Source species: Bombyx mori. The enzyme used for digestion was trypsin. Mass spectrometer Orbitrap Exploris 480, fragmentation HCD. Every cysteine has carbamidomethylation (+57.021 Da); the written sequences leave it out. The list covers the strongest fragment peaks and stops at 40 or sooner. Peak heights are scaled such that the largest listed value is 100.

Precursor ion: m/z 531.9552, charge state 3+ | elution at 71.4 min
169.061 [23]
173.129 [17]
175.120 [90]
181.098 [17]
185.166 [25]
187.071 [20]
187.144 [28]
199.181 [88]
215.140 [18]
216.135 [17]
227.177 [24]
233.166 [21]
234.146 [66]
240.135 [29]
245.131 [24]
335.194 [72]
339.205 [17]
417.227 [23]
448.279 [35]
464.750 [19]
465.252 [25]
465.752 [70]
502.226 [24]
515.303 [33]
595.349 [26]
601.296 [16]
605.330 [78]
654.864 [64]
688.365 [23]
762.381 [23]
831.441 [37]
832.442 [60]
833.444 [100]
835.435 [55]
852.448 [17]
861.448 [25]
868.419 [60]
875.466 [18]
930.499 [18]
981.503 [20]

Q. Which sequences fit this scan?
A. EGVVTREDLFITSK (confidence 99%)

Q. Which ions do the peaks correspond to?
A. b2-H2O at 169.061 | b2 at 187.071 | y2-H2O at 216.135 | y2 at 234.146 | y3 at 335.194 | y4 at 448.279 | internal TRED at 502.226 | y5 at 595.349 | y10++ at 605.330 | y11++ at 654.864 | b8-H2O at 868.419 | b9-H2O at 981.503